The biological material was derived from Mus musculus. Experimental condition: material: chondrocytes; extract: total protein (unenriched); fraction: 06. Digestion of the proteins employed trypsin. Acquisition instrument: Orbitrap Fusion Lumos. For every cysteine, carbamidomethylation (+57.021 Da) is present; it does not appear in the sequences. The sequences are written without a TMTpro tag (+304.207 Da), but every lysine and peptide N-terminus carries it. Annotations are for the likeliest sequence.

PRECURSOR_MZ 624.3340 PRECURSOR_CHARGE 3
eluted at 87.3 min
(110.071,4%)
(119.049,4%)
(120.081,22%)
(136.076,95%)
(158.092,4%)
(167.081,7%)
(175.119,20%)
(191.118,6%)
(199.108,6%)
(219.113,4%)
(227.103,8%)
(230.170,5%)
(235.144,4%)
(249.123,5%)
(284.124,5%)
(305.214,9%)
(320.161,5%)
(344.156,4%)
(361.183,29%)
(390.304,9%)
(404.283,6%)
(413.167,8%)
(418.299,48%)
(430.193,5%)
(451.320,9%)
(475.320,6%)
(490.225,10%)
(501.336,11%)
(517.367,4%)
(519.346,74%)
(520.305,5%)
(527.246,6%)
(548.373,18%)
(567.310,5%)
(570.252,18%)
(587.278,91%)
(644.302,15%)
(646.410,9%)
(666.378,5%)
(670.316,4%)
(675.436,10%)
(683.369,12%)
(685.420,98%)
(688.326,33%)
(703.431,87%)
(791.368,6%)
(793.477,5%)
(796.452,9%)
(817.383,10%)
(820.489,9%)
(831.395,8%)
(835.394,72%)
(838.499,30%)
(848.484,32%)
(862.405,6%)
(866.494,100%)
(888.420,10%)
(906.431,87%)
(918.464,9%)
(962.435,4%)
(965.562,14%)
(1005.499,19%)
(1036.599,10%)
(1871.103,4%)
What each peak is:
120.081: immonium F
136.076: immonium Y
158.092: y1-NH3
175.119: y1
191.118: internal-AF-CO
199.108: internal-TP
219.113: internal-AF
227.103: internal-PE
249.123: internal-FT
284.124: internal-PEG
305.214: cleaved tag
320.161: internal-AFT
344.156: y3-NH3
361.183: y3
390.304: a1
413.167: internal-PEGE
418.299: b1
490.225: y4
501.336: b2-H2O
519.346: b2
570.252: y5-NH3
587.278: y5
670.316: y6-H2O
675.436: a4
685.420: b4-H2O
688.326: y6
703.431: b4
817.383: y7-H2O
835.394: y7
838.499: a5
848.484: b5-H2O
866.494: b5
888.420: y8-H2O
906.431: y8
965.562: b6
1005.499: y9
1036.599: b7
Candidate: ITPSYVAFTPEGER
Estimated confidence: 99%
PTMs: only the fixed ones
Theoretical neutral mass: 1869.9797 Da
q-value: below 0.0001
Source protein: Endoplasmic reticulum chaperone BiP (Hspa5, P20029)
Organism: Mus musculus
Precursor neutral mass: 1869.980 Da
Order not fixed by the main ion series: P3-S4, G12-E13
Probably co-isolated: GASYLLMGQVEENR, 3+, precursor 624.33. Ions: b3 520.305, b4 683.369, b5 796.452, y7 831.395, y8 962.435